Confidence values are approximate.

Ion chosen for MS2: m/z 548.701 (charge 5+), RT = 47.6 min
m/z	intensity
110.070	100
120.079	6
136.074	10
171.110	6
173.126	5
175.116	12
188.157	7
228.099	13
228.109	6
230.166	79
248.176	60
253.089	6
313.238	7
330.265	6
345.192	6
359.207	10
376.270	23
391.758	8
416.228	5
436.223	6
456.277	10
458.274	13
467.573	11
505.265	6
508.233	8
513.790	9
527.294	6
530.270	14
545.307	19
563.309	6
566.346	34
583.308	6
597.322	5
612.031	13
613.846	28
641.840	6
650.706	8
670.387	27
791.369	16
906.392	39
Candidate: (+229.16)-EVSMDDHK(+229.16)LSLDELHRK(+229.16) [confident, 99%]
Elemental formula: C110[13C]12H202N29[15N]3O36S | Theoretical neutral mass: 2738.4994 Da | Intensity explained: 69% | Backbone bonds with an ion: 12 of 16 | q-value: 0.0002 | Protein match: Sodium/potassium-transporting ATPase subunit alpha-1 (Atp1a1, Q8VDN2) | Location: 38-54 | Stretches of unproven order: M4-D5, S10-L11, L14-R16
What each peak is: 110.070 (immonium H) | 230.166 (whole tag) | 253.089 (internal DH) | 359.207 (b1) | 376.270 (y1) | 391.758 (y4^2+) | 456.277 (y5^2+) | 458.274 (b2) | 467.573 (b8^3+) | 505.265 (b9^3+) | 513.790 (y6^2+) | 527.294 (b3-H2O) | 545.307 (b3) | 566.346 (y10^3+) | 612.031 (y11^3+) | 613.846 (y8^2+) | 670.387 (y9^2+) | 791.369 (b5) | 906.392 (b6)

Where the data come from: Species of origin: Mus musculus. The sample: run type: fraction series; material: striatum; mixed conditions: vehicle + L-dopa and sitagliptin + L-dopa; fraction: fraction 07. For digestion, trypsin was used. Mass spectrometer Orbitrap Exploris 240, fragmentation HCD.